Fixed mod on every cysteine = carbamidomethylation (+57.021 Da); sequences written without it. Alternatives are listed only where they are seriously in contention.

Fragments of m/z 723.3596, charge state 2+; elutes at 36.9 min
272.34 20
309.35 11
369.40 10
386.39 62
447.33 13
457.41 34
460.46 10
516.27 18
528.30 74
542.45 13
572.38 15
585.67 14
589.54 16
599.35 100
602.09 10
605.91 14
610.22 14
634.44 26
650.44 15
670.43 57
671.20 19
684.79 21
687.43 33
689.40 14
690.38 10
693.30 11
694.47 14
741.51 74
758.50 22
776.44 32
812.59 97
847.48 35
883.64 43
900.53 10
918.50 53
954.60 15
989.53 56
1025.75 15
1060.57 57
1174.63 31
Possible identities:
1) YDAAAAAAAAAAANPR, 99%
Modified residues: none
Chemical formula: C61H96N20O21
Monoisotopic mass: 1444.7059 Da
Explained intensity: 78%
Cleavages seen: 11 of 15
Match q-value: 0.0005
Precursor neutral mass: 1444.705 Da
Residues the ladder does not order: Y1-A4, P15-R16
Annotation: 272.34 (y2); 386.39 (y3); 457.41 (y4); 528.30 (y5); 599.35 (y6); 670.43 (y7); 741.51 (y8); 812.59 (y9); 883.64 (y10); 954.60 (y11); 1025.75 (y12); 634.44 (b7); 776.44 (b9); 847.48 (b10); 918.50 (b11); 989.53 (b12); 1060.57 (b13); 1174.63 (b14); 687.43 (b8-H2O); 758.50 (b9-H2O); 900.53 (b11-H2O)

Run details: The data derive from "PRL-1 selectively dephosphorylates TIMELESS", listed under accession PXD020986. Taxon: Drosophila melanogaster. The protease used was trypsin. Spectra were recorded on LTQ Orbitrap Elite using CID fragmentation. MS2 resolution: low (0.5 m/z tolerance).